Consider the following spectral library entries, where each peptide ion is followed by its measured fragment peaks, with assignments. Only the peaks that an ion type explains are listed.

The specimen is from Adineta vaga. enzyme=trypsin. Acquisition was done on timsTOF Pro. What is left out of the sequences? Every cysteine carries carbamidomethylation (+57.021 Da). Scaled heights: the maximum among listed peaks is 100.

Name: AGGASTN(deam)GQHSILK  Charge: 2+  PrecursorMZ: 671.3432
- x=229.130 y=9 a4
- x=257.124 y=6 b4
- x=260.197 y=13 y2
- x=326.147 y=8 b5-H2O
- x=344.157 y=13 b5
- x=373.279 y=7 y3
- x=391.728 y=6 y7++
- x=410.179 y=10 GQHS internal
- x=427.194 y=8 b6-H2O
- x=445.204 y=6 b6
- x=449.243 y=9 y8++
- x=460.313 y=32 y4
- x=490.763 y=6 y9-H2O++
- x=499.770 y=16 y9++
- x=534.280 y=7 y10-H2O++
- x=542.222 y=5 b7-H2O
- x=543.284 y=33 y10++
- x=560.234 y=11 b7
- x=569.802 y=8 y11-H2O++
- x=578.803 y=12 y11++
- x=597.373 y=33 y5
- x=598.308 y=6 y12-H2O++
- x=607.314 y=30 y12++
- x=626.818 y=9 y13-H2O++
- x=635.826 y=33 y13++
- x=662.338 y=36 parent-H2O++
- x=708.413 y=6 y6-NH3
- x=725.433 y=11 y6
- x=782.453 y=38 y7
- x=879.471 y=11 y8-H2O
- x=882.372 y=18 b10
- x=897.478 y=100 y8
- x=969.400 y=15 b11
- x=980.514 y=9 y9-H2O
- x=998.528 y=61 y9
- x=1067.541 y=13 y10-H2O
- x=1082.483 y=12 b12
- x=1085.558 y=55 y10
- x=1195.576 y=9 b13
- x=1196.581 y=10 y12-NH3
Assignment confidence: 0.99

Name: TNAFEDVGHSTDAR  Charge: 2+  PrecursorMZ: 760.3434
- x=246.157 y=32 y2
- x=287.134 y=19 b3
- x=406.211 y=11 a4
- x=417.182 y=5 b4-NH3
- x=434.206 y=15 b4
- x=462.231 y=7 y4
- x=543.746 y=9 y10++
- x=546.221 y=8 b5-NH3
- x=549.263 y=27 y5
- x=563.246 y=6 b5
- x=617.283 y=33 y11++
- x=652.803 y=19 y12++
- x=660.265 y=6 b6-H2O
- x=678.279 y=21 b6
- x=686.324 y=24 y6
- x=743.344 y=100 y7
- x=751.345 y=8 parent-H2O++
- x=751.829 y=9 parent-NH3++
- x=751.842 y=10 parent-H2O++ M+1
- x=816.346 y=5 b8-H2O
- x=817.332 y=5 b8-NH3
- x=842.414 y=37 y8
- x=943.425 y=7 a9
- x=957.444 y=43 y9
- x=971.416 y=10 b9
- x=1086.480 y=32 y10
- x=1233.549 y=9 y11
- x=1274.534 y=17 b12
- x=1304.601 y=5 y12
Assignment confidence: 0.99

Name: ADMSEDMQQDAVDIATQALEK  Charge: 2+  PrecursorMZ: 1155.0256
- x=405.147 y=9 b4
- x=460.272 y=12 y4
- x=534.188 y=13 b5
- x=588.337 y=13 y5
- x=649.221 y=19 b6
- x=689.388 y=31 y6
- x=760.422 y=100 y7
- x=780.263 y=10 b7
- x=908.315 y=14 b8
- x=988.534 y=63 y9
- x=1036.368 y=13 b9
- x=1087.612 y=11 y10
- x=1146.020 y=25 parent-H2O++
- x=1146.496 y=24 parent-NH3++
- x=1273.662 y=10 y12
- x=1401.722 y=15 y13
Assignment confidence: 0.99